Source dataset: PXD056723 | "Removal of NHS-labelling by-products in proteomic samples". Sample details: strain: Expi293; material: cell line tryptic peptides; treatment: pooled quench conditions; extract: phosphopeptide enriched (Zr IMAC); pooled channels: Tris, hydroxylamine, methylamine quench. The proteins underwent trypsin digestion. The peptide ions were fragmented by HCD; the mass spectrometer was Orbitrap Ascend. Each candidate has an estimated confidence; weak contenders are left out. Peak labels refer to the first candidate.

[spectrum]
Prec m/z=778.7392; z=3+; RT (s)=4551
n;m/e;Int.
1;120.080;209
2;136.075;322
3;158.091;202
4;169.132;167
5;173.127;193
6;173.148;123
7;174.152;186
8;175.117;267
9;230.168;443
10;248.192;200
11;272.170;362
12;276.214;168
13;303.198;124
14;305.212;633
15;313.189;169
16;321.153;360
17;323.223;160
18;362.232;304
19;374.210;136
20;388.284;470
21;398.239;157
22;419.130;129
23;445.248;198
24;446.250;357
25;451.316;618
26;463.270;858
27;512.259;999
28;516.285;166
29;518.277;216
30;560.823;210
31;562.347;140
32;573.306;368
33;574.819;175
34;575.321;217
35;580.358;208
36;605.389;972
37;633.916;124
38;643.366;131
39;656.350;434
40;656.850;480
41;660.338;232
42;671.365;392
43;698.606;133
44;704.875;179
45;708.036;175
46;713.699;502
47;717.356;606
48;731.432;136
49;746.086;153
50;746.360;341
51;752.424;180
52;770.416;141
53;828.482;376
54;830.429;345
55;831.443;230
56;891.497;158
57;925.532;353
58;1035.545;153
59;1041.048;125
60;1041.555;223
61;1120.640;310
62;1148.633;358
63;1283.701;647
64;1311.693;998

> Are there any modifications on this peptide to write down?
Reportable modification: yes; a TMTpro tag on the N-terminus, phosphorylation on S13 and a TMTpro tag on K16.

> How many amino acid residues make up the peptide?
16 residues long.

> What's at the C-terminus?
Residue: lysine (K).

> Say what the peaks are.
136.075	imm(Y)
303.198	y3²⁺
305.212	cleaved tag
419.130	int PPGS(ph)
446.250	b5²⁺
451.316	y1
463.270	y7-H3PO4²⁺
512.259	y7²⁺
518.277	b7²⁺
574.819	b8²⁺
575.321	b8²⁺ isotope
605.389	y3
656.350	b9²⁺
656.850	b9²⁺ isotope
704.875	b10²⁺
731.432	y5-H3PO4
828.482	y6-H3PO4
891.497	b5
925.532	y7-H3PO4
1035.545	b7
1120.640	a8
1148.633	b8
1283.701	a9
1311.693	b9

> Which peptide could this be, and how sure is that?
{"(tmtpro)-RAMLDSGIYPPGS(ph)PGK(tmtpro)": "high"}

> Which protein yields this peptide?
SNARE-associated protein Snapin (SNAPIN, O95295, Homo sapiens), residues 121 to 136.

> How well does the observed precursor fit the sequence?
The deviation from the calculated m/z of 778.7439 is -6.1 ppm.

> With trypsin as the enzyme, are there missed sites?
1, after R1.

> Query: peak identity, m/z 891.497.
For m/z 891.497, the assignment is b5: the first 5 residues (RAMLD), charge 1+.